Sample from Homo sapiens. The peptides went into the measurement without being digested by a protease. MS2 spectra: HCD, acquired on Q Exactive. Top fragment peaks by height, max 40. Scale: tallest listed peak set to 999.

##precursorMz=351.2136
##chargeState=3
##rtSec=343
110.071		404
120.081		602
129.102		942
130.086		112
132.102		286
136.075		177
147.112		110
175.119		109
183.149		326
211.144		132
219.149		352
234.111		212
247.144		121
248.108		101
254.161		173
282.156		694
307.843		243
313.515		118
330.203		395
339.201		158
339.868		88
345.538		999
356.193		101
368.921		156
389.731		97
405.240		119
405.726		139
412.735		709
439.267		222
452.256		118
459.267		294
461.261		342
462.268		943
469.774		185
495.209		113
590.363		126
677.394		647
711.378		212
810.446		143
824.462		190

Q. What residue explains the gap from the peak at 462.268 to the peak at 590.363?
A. Gap: 128.095 | Match: lysine (K) | Residue mass: 128.095

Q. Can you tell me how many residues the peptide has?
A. Its length is 9 residues.

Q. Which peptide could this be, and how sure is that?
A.
1. KVFSKRSSL | 98%

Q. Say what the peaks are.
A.
* 120.081 = imm(F)
* 132.102 = y1
* 211.144 = b2-NH3
* 219.149 = internal VF-CO
* 247.144 = internal VF
* 339.201 = y6^2
* 345.538 = precursor-NH3^3
* 412.735 = y7^2
* 452.256 = b8-NH3^2
* 459.267 = internal SKRS
* 462.268 = b4
* 590.363 = b5
* 677.394 = y6
* 824.462 = y7

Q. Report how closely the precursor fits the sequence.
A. The computed m/z is 351.2135; the error is therefore +0.4 ppm.

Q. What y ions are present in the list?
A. y1, y6 and y7.

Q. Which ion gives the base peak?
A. The ion at m/z 345.538 is precursor-NH3^3, corresponding to the whole peptide after loss of ammonia.

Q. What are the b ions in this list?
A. b4 and b5.